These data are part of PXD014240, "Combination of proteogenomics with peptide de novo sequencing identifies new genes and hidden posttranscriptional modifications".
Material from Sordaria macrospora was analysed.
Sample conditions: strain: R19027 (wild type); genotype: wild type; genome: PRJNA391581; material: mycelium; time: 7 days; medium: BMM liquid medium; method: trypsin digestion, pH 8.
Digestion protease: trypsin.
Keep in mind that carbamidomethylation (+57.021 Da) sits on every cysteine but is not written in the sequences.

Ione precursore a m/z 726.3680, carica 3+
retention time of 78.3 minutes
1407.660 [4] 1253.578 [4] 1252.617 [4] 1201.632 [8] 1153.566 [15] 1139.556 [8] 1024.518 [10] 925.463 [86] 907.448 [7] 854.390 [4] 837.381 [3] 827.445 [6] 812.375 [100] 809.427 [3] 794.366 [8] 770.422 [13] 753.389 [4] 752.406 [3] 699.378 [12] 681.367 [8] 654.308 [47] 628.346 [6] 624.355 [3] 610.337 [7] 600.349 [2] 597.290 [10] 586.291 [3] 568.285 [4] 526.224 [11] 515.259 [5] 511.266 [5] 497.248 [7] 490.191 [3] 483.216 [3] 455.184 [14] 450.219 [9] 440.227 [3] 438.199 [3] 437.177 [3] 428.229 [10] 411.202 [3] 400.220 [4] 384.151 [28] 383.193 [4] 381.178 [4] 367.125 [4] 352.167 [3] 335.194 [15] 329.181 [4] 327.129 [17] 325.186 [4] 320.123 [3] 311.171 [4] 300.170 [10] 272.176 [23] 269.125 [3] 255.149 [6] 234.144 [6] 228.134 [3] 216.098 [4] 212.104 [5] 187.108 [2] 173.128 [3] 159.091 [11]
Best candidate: WIQSLAAGPNDVLSAGFDTSK (confidence 99%)
Mods: none
Error: +1.0 ppm
Bond coverage: 17 of 20
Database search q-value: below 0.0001
Protein match: D-isomer specific 2-hydroxyacid dehydrogenase NAD-binding domain-containing protein (SMACR_09303, A0A8S8ZUD4)
Protein's organism: Sordaria macrospora
Neutral mass: 2176.082 Da
Order taken from the database: W1-I2, S14-A15, S20-K21
What each peak is:
159.091 → imm W
212.104 → internal PN
216.098 → internal QS
234.144 → y2
269.125 → internal GPN
272.176 → a2
300.170 → b2
311.171 → internal IQS-H2O
320.123 → internal GFD
327.129 → internal PND
329.181 → internal IQS
335.194 → y3
384.151 → internal GPND
400.220 → internal QSLA
411.202 → b3-NH3
428.229 → b3
450.219 → y4
497.248 → b4-H2O
515.259 → b4
597.290 → y5
600.349 → a5
610.337 → b5-H2O
628.346 → b5
654.308 → y6
681.367 → b6-H2O
699.378 → b6
752.406 → b7-H2O
753.389 → b7-NH3
770.422 → b7
794.366 → y8-H2O
809.427 → b8-H2O
812.375 → y8
827.445 → b8
907.448 → y9-H2O
925.463 → y9
1024.518 → y10
1139.556 → y11
1153.566 → b11
1252.617 → b12
1253.578 → y12
1407.660 → y14